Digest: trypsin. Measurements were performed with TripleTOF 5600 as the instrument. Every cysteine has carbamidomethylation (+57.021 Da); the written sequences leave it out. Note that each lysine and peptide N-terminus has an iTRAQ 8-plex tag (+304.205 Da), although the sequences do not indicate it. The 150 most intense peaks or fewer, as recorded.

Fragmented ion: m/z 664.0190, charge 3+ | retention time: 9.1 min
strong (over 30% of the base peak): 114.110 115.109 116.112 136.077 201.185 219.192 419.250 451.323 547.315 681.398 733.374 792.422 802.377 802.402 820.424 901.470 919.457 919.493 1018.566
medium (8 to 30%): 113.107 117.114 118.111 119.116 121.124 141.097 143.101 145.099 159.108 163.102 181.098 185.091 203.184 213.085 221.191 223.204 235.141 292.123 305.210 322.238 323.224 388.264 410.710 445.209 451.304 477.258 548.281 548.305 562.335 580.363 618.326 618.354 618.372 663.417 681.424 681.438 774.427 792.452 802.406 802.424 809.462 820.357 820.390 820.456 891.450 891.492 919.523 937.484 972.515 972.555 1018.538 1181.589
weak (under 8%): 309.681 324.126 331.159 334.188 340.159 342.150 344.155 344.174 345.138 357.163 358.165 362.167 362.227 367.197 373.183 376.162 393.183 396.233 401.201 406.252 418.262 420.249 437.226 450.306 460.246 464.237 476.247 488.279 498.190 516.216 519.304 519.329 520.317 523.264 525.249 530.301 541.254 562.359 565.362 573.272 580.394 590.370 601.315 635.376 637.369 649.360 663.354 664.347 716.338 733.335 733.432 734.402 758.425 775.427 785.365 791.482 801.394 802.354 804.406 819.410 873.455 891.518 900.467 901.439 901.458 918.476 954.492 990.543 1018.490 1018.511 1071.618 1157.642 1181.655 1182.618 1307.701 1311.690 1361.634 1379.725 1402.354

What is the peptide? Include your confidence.
NQADSVVYQTEK, 99%

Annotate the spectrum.
m/z 113.107: reporter ion
m/z 114.110: reporter ion
m/z 115.109: reporter ion
m/z 116.112: reporter ion
m/z 117.114: reporter ion
m/z 118.111: reporter ion
m/z 119.116: reporter ion
m/z 136.077: immonium Y
m/z 305.210: cleaved tag
m/z 396.233: y4-H2O++
m/z 401.201: internal-DSVV
m/z 419.250: b1
m/z 420.249: b1 M+1
m/z 451.323: y1
m/z 519.329: a2
m/z 547.315: b2
m/z 562.359: y2-H2O
m/z 580.363: y2
m/z 601.315: b3-NH3
m/z 618.354: b3
m/z 681.398: y3
m/z 716.338: b4-NH3
m/z 733.374: b4
m/z 792.452: y4-NH3
m/z 802.402: b5-H2O
m/z 809.462: y4
m/z 820.424: b5
m/z 901.470: b6-H2O
m/z 919.493: b6
m/z 972.515: y5
m/z 990.543: a7
m/z 1018.538: b7
m/z 1071.618: y6
m/z 1181.589: b8

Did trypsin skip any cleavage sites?
None present.

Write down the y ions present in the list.
y1, y2, y3, y4, y5 and y6.

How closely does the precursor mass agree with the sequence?
The calculated m/z is 664.0282, so the error is -13.9 ppm.